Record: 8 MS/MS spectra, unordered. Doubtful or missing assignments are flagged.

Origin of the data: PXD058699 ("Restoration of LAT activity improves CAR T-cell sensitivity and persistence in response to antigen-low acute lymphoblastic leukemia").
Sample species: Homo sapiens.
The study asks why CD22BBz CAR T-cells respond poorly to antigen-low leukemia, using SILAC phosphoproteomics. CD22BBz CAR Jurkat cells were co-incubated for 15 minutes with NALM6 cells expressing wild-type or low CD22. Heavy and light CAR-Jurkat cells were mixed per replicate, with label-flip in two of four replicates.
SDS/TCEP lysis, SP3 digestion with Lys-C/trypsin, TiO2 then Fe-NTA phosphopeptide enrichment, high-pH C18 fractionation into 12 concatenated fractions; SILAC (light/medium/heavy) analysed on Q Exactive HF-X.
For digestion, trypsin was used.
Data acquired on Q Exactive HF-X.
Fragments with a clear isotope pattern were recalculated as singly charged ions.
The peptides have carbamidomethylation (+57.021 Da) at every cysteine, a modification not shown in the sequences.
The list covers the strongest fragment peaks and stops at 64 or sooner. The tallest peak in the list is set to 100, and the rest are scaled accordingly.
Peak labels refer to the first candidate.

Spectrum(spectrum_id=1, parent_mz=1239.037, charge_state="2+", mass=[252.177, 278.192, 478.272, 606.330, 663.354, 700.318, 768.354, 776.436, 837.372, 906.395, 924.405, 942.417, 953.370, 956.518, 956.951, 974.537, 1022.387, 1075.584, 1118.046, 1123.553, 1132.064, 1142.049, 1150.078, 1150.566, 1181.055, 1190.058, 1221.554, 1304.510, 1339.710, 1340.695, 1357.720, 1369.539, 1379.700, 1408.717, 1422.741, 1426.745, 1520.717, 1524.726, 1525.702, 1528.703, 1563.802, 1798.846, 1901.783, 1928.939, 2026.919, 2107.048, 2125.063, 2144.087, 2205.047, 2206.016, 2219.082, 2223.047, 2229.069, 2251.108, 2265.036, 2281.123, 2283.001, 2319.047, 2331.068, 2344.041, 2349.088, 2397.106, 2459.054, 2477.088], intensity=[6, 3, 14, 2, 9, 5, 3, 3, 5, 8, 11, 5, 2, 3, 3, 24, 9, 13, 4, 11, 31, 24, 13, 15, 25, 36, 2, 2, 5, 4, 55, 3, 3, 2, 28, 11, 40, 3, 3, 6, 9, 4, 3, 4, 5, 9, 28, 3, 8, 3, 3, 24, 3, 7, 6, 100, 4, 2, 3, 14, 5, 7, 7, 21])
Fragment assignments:
- y2, 252.18
- y4, 478.27
- y5, 606.33
- y6, 663.35
- y7, 776.44
- y9, 974.54
- y10, 1075.58
- y13, 1357.72
- y14, 1524.73
- y16, 1798.85
- y17 2+, 956.95
- y18, 2026.92
- y20, 2223.05
- b8, 953.37
- y9-H2O, 956.52
- y13-H2O, 1339.71
- y13-NH3, 1340.70
- y14-H3PO4, 1426.75
- y15-H3PO4, 1563.80
- y18-H3PO4, 1928.94
- y20-H3PO4, 2125.06
- y20-H2O, 2205.05
- y20-NH3, 2206.02
- b9-H3PO4, 1022.39
- b12-H3PO4, 1304.51
- prec-H3PO4 2+, 1190.06
- prec, 2477.09
Assignment: S(+79.97)SPVNNHHS(+79.97)PGQTPTLGQPEAR(+6.02) (prob. 0.50) / SS(+79.97)PVNNHHS(+79.97)PGQTPTLGQPEAR(+6.02) (prob. 0.45)
Too few site-determining ions to place the modification firmly.
Precursor neutral mass: 2476.059 Da

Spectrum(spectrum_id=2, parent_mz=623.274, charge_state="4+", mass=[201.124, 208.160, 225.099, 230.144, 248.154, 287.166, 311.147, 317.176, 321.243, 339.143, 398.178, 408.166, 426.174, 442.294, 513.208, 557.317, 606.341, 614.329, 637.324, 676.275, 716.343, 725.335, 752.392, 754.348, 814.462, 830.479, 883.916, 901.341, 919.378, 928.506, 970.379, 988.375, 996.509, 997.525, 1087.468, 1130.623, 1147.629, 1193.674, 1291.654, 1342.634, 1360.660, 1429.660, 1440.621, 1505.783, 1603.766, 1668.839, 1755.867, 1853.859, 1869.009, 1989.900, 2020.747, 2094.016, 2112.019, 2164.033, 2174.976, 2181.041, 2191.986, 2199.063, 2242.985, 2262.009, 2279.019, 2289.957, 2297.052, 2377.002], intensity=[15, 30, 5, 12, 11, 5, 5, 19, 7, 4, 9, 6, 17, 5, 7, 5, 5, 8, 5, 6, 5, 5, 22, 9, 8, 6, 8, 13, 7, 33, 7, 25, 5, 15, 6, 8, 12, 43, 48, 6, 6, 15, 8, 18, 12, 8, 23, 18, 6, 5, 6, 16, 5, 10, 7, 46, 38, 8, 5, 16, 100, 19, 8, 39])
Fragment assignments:
- y2, 208.16
- y3, 321.24
- y5 2+, 248.15
- y7, 752.39
- y8, 919.38
- y11, 1291.65
- y21, 2289.96
- y22, 2377.00
- b2, 201.12
- y6-H2O, 637.32
- y11-H3PO4, 1193.67
- y15-H3PO4, 1603.77
- y16-H3PO4 2+, 883.92
- y17-H3PO4, 1853.86
- y21-H3PO4, 2191.99
- y22-H3PO4, 2279.02
- b14-H2O, 1440.62
- internal SH, 225.10
- internal GGSH, 339.14
Assignment: LSGGSHSYGGES(+79.97)PR(+6.02)LS(+79.97)PCSSIGK(+4.03) (prob. 0.85)
Elemental formula: C90[13C]6H152[2H]4N30O41P2S; Theoretical neutral mass: 2489.0693 Da; Protein: Rap guanine nucleotide exchange factor 1 (RAPGEF1, Q13905); Residues: 334-356; Precursor neutral mass: 2489.067 Da; Stretches of unproven order: G3-S12, P13-L15, P17-C18, G22-K23

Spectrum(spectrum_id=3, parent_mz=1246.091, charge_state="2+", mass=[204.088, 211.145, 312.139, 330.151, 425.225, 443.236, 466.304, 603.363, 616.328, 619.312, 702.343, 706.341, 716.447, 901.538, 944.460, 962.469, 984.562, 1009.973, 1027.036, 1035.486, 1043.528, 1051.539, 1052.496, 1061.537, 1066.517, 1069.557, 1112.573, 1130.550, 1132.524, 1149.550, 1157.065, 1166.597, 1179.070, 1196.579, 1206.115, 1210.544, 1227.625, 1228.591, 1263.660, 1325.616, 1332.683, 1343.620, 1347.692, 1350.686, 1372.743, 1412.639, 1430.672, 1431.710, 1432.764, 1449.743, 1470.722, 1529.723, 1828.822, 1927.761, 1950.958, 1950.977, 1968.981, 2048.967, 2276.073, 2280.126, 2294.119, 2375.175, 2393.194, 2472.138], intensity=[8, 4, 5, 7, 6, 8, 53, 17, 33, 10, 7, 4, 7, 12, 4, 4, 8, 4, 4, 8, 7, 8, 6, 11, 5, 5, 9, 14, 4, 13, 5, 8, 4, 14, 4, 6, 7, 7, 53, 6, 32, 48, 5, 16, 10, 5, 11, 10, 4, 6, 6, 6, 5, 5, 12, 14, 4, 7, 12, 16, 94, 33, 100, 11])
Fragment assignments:
- y5, 616.33
- y10, 1069.56
- y11, 1166.60
- y12, 1263.66
- y13, 1430.67
- y14, 1529.72
- y19, 2048.97
- b2, 211.15
- b4, 443.24
- b9, 962.47
- b10, 1061.54
- y10-H2O, 1051.54
- y13-H3PO4, 1332.68
- y13-H2O, 1412.64
- y19-H3PO4, 1950.98
- y20-H2O 2+, 1066.52
- y21-NH3 2+, 1132.52
- y22-H3PO4, 2280.13
- b4-H2O, 425.23
- b9-H2O, 944.46
- b10-H2O, 1043.53
- b11-H3PO4, 1130.55
- b11-H2O, 1210.54
- b12-H3PO4, 1227.63
- internal PMT-H2O, 312.14
- internal PMT, 330.15
- internal PTSSFV, 619.31
Assignment: IPMTPTSSFVS(+79.97)PPPPTASPHSNR(+6.02) (prob. 0.75) / IPMTPTSSFVSPPPPTAS(+79.97)PHSNR(+6.02) (prob. 0.15)
Too few site-determining ions to place the modification firmly.
Protein: Interferon regulatory factor 2-binding protein 2 (IRF2BP2, Q7Z5L9); Residues: 389-411; Precursor neutral mass: 2490.167 Da

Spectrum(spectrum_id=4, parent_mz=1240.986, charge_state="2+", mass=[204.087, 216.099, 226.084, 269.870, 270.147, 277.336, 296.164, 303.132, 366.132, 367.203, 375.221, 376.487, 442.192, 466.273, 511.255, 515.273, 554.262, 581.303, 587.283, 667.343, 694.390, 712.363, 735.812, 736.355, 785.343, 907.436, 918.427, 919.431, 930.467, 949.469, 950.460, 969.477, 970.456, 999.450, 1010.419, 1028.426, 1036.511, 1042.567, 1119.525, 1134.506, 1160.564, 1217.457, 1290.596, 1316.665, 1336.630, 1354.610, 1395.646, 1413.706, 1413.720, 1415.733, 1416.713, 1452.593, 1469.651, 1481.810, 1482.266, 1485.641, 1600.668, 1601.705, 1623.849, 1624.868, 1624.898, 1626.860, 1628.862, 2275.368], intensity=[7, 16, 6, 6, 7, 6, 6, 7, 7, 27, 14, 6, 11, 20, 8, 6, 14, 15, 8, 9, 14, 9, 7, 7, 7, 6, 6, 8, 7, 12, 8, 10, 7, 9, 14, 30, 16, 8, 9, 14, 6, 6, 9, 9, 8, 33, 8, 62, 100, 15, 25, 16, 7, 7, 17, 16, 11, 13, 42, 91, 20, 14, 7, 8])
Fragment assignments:
- y2, 296.16
- y3, 367.20
- y4, 466.27
- y5, 581.30
- y6, 694.39
- y10, 1134.51
- y13, 1452.59
- b2, 216.10
- b3, 303.13
- y9-H3PO4, 949.47
- y10-H3PO4, 1036.51
- y13-H3PO4, 1354.61
- y14-H3PO4, 1485.64
- y15-H3PO4, 1600.67
Assignment: SQSS(+79.97)SLLDMGNM(+15.99)SAS(+79.97)DLDVADR(+6.02) (prob. 0.45) / SQSSS(+79.97)LLDMGNM(+15.99)SAS(+79.97)DLDVADR(+6.02) (prob. 0.35) / SQSS(+79.97)SLLDMGNM(+15.99)S(+79.97)ASDLDVADR(+6.02) (prob. 0.10) / SQSSS(+79.97)LLDMGNM(+15.99)S(+79.97)ASDLDVADR(+6.02) (prob. 0.05)
Too few site-determining ions to place the modification firmly.
Protein: Exocyst complex component 1 (EXOC1, Q9NV70); Residues: 487-508; Precursor neutral mass: 2479.957 Da

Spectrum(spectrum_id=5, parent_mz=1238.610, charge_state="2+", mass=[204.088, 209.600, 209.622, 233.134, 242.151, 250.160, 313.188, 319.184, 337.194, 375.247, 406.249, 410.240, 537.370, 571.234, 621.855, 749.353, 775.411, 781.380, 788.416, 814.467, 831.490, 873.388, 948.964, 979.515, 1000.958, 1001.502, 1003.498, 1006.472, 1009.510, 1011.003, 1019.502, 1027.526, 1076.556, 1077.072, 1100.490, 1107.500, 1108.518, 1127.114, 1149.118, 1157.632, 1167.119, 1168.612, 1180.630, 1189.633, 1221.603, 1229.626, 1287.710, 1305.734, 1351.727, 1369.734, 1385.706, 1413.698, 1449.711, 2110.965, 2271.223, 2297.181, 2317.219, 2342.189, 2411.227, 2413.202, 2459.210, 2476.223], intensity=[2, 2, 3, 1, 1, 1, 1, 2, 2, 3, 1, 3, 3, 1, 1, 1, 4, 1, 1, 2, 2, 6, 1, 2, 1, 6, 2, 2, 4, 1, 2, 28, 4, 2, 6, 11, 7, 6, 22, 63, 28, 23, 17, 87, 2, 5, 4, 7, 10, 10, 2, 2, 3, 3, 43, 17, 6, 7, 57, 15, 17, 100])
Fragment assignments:
- y3, 375.25
- y4, 537.37
- y12, 1369.73
- b2, 250.16
- b5, 571.23
- b10, 1107.50
- y12-CH4SO, 1305.73
- y12-H2O, 1351.73
- b2-NH3, 233.13
- b3-H3PO4, 319.18
- b10-H3PO4, 1009.51
- prec-H3PO4 2+, 1189.63
- prec-H2O 2+, 1229.63
- prec, 2476.22
Assignment: SR(+6.02)S(+79.97)PGPPQVDGTPTM(+15.99)SLER(+6.02)PPR(+6.02) (prob. 0.75) / SR(+6.02)SPGPPQVDGT(+79.97)PTM(+15.99)SLER(+6.02)PPR(+6.02) (prob. 0.05)
Too few site-determining ions to place the modification firmly.
Precursor neutral mass: 2475.205 Da

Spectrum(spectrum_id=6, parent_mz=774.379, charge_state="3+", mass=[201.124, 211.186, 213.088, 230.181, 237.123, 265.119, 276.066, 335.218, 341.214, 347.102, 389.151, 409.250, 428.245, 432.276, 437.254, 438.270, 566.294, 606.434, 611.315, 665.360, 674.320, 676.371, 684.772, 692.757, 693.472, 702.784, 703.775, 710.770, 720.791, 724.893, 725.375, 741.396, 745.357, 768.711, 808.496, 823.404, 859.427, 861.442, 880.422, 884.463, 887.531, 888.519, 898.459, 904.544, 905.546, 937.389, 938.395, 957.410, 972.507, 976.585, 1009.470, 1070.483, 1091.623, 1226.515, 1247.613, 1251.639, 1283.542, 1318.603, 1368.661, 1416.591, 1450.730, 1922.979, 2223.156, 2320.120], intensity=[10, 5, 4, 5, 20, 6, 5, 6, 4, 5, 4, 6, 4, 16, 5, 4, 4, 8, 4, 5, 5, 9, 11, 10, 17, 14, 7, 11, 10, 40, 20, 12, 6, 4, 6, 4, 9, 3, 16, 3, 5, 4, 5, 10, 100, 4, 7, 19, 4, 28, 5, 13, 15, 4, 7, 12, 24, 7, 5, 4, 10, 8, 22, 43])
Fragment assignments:
- y5, 606.43
- y6, 693.47
- y7, 808.50
- y8, 905.55
- y9, 976.59
- y10, 1091.62
- y11, 1251.64
- y16 2+, 898.46
- b2, 230.18
- b8, 957.41
- b9, 1070.48
- b12, 1416.59
- y8-H2O, 887.53
- y8-NH3, 888.52
- b3-H2O, 341.21
- b4-H3PO4, 428.25
- b8-H3PO4, 859.43
- b9-H3PO4, 972.51
- b12-H3PO4, 1318.60
- prec-NH3 3+, 768.71
- internal CDA, 347.10
- internal LCD, 389.15
Assignment: K(+4.03)PES(+79.97)PYGNLCDAPDSPR(+6.02)PVK(+4.03) (prob. 0.99)
Elemental formula: C90[13C]6H144[2H]8N27O35PS; Theoretical neutral mass: 2320.1106 Da; Protein: A-kinase anchor protein 11 (AKAP11, Q9UKA4); Residues: 419-438; Precursor neutral mass: 2320.115 Da; Stretches of unproven order: K1-P2, E3-S4, P5-N8, P16-K20

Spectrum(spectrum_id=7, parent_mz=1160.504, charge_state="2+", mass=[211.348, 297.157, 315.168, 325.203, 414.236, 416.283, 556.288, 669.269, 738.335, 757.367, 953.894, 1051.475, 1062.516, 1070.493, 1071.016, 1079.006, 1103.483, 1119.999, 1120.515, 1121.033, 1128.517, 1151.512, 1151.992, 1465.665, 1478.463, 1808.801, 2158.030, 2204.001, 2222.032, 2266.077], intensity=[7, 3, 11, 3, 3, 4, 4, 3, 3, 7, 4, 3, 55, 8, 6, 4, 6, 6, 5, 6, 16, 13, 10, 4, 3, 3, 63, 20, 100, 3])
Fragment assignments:
- y3, 325.20
- y6, 556.29
- y8, 757.37
- y18 2+, 953.89
- y21 2+, 1103.48
- b3, 315.17
- b4, 414.24
- y18-H3PO4, 1808.80
- b3-H2O, 297.16
- b14-H3PO4, 1465.67
- prec-CH4SO 2+, 1128.52
- prec-H2O 2+, 1151.51
- prec-NH3 2+, 1151.99
Assignment: NSLVTGGEDDR(+6.02)M(+15.99)S(+79.97)VNSGSSSSK(+4.03) (prob. 0.60) / NSLVT(+79.97)GGEDDR(+6.02)M(+15.99)SVNSGSSSSK(+4.03) (prob. 0.25)
Too few site-determining ions to place the modification firmly.
Protein: Cohesin subunit SA-1 (STAG1, Q8WVM7); Residues: 1050-1071; Precursor neutral mass: 2318.993 Da

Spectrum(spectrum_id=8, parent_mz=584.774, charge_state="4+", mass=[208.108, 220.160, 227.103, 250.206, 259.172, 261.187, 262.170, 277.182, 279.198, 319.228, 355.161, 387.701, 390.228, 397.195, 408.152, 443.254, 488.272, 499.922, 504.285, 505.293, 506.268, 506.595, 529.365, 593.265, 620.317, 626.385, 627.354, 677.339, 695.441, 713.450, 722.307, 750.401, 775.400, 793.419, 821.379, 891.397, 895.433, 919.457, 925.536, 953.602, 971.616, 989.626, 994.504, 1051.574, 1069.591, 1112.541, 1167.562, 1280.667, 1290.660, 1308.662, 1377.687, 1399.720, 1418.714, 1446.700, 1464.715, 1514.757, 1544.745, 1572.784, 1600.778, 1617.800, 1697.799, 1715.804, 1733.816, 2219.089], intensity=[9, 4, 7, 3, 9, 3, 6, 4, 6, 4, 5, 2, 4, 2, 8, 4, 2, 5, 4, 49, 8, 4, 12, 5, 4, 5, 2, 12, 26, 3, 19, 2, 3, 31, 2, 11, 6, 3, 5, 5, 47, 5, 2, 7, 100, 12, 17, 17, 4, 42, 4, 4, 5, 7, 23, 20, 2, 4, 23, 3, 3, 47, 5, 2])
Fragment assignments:
- y2, 279.20
- y4, 505.29
- y5, 620.32
- y6, 677.34
- y7 2+, 387.70
- b5, 593.27
- b6, 722.31
- b7, 821.38
- b9, 1112.54
- b11, 1308.66
- y2-H2O, 261.19
- y2-NH3, 262.17
- y3-H2O, 390.23
- y4-NH3, 488.27
- b11-H2O, 1290.66
- b12-H2O, 1377.69
- b13-H3PO4, 1464.72
- b16-H3PO4, 1733.82
- a11, 1280.67
- internal PEQ, 355.16
Assignment: GDR(+6.02)EEEVER(+6.02)PVSS(+79.97)PGDPEQK(+4.03) (prob. 0.75) / GDR(+6.02)EEEVER(+6.02)PVS(+79.97)SPGDPEQK(+4.03) (prob. 0.25)
Too few site-determining ions to place the modification firmly.
Protein: Zinc finger ZZ-type and EF-hand domain-containing protein 1 (ZZEF1, O43149); Residues: 2432-2451; Precursor neutral mass: 2335.067 Da